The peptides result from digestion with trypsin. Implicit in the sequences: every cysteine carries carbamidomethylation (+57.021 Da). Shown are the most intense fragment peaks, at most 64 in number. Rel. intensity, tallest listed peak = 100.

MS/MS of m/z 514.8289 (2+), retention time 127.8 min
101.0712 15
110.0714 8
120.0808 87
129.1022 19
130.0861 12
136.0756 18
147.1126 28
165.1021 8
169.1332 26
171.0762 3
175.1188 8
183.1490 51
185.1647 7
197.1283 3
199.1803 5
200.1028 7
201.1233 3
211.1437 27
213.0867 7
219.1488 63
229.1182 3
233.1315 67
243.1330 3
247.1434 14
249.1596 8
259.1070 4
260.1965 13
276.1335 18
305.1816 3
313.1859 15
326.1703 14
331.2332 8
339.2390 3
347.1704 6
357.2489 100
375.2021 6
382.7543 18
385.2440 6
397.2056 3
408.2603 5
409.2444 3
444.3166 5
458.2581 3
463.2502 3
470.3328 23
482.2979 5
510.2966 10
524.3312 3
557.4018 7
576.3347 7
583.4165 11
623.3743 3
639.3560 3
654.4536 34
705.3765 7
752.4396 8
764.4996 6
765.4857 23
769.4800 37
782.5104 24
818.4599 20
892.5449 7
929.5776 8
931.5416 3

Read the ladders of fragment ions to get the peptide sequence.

The precursor appears at m/z 514.8289 with charge 2+; its neutral mass is 1027.643 Da.

The y-ion series, read from the C-terminus, with a start of 19.018 (water plus a proton):
y1 147.1126: +128.0948 = K
y2 260.1965: +113.0839 = L/I
y3 357.2489: +97.0524 = P
y4 470.3328: +113.0839 = L/I
y5 583.4165: +113.0837 = L/I
y6 654.4536: +71.0371 = A
y7 782.5104: +128.0568 = Q
y8 929.5776: +147.0672 = F
The last y ion falls 99.07 short of MH+, which corresponds to V

From a start of one proton (1.007), the b ions read from the N-terminal end:
b2 247.1434: +246.1361 = possibly F + V (order not shown)
b3 375.2021: +128.0587 = Q

The matched peptide is VFQAILPLK, calculated mass 1027.643 Da. The mass differences alone cannot distinguish L from I.

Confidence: 99%
Fragment assignments: 101.07 [imm(Q)]; 120.08 [imm(F)]; 129.10 [y1-H2O]; 130.09 [y1-NH3]; 147.11 [y1]; 183.15 [internal LP-CO]; 200.10 [internal QA]; 211.14 [internal LP]; 219.15 [a2]; 247.14 [b2]; 260.20 [y2]; 276.13 [internal FQ]; 313.19 [internal QAI]; 339.24 [y3-H2O]; 347.17 [internal FQA]; 357.25 [y3]; 375.20 [b3]; 470.33 [y4]; 583.42 [y5]; 654.45 [y6]; 752.44 [b7-NH3]; 765.49 [y7-NH3]; 782.51 [y7]; 929.58 [y8]